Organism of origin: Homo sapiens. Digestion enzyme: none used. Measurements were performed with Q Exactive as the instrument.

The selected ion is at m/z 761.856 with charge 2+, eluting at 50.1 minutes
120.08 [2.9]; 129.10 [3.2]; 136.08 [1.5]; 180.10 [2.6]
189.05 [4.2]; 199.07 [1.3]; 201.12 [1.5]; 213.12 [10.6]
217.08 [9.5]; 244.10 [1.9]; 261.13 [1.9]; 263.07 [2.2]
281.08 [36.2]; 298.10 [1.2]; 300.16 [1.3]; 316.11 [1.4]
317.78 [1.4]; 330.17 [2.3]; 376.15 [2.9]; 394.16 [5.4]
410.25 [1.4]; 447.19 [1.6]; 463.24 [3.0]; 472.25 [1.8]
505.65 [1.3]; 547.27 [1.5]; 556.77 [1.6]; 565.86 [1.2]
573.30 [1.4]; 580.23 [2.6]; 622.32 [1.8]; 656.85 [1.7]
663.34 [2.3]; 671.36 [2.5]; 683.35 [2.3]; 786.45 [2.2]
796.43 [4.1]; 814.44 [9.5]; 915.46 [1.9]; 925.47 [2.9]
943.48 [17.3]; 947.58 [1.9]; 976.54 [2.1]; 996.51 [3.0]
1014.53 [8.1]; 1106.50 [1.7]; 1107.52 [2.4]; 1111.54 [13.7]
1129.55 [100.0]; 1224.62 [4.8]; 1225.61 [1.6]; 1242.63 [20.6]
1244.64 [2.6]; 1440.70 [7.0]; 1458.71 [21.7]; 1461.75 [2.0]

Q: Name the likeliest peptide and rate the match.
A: ESSIRQLEADIM(ox)D, probability 99%

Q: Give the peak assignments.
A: 199.07 (b2-18), 201.12 (internal SI), 217.08 (b2), 261.13 (internal IM(ox)), 263.07 (y2-18), 281.08 (y2), 298.10 (internal EAD-18), 300.16 (internal ADI), 316.11 (internal EAD), 330.17 (y3-64), 376.15 (y3-18), 394.16 (y3), 447.19 (internal ADIM(ox)), 463.24 (b8-18^2), 472.25 (b8^2), 556.77 (b10-17^2), 573.30 (b5), 580.23 (y5), 683.35 (b6-18), 786.45 (a7), 796.43 (b7-18), 814.44 (b7), 925.47 (b8-18), 943.48 (b8), 996.51 (b9-18), 1014.53 (b9), 1111.54 (b10-18), 1129.55 (b10), 1224.62 (b11-18), 1225.61 (b11-17), 1242.63 (b11)

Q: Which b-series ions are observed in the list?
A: b2, b5, b7, b8, b9, b10 and b11.

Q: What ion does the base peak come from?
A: Peak m/z 1129.55 -> b10: the first 10 residues (ESSIRQLEAD), charge 1+.

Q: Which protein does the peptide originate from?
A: Syntaxin-7 (STX7, O15400), residues 172 to 184.